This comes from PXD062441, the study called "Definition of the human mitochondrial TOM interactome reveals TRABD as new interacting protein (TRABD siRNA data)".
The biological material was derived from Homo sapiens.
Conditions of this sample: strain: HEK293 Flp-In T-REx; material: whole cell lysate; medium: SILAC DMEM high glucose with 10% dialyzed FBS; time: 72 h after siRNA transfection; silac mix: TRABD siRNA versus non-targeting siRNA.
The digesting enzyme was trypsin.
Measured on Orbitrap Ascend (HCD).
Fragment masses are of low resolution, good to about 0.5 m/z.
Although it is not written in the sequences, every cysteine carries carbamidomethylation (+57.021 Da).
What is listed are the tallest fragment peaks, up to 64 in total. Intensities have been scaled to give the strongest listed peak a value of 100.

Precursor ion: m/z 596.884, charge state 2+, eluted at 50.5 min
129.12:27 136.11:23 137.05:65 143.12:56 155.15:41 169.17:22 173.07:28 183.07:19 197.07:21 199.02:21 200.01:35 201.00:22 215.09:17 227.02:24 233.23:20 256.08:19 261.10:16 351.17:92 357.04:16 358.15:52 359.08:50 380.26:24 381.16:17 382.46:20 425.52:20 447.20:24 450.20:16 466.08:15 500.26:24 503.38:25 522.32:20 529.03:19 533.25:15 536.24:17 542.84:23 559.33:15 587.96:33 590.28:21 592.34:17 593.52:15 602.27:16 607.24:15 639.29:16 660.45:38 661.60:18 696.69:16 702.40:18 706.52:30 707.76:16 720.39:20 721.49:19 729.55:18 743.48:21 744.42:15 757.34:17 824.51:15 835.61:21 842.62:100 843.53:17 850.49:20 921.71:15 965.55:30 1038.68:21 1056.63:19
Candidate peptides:
* K(+8.01)GPELPLVPVK(+8.01) (confidence 99%)
Mods: a heavy SILAC label on K1 and a heavy SILAC label on K11
Bonds covered: 5 of 10
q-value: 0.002
From protein: U5 small nuclear ribonucleoprotein 40 kDa protein (SNRNP40, Q96DI7)
Protein positions: 8-18
Organism: Homo sapiens
Measured neutral mass: 1191.753 Da
Order not fixed by the main ion series: G2-L5, P6-L7, P9-V10
Assigned peaks: 137.05 y1-18 | 155.15 y1 | 351.17 y3 | 450.20 y4 | 529.03 y10^2+ | 533.25 b5 | 587.96 precursor-18^2+ | 660.45 y6 | 661.60 y6 iso1 | 743.48 b7 | 824.51 b8-18 | 842.62 b8 | 843.53 b8 iso1 | 1038.68 b10 | 1056.63 y10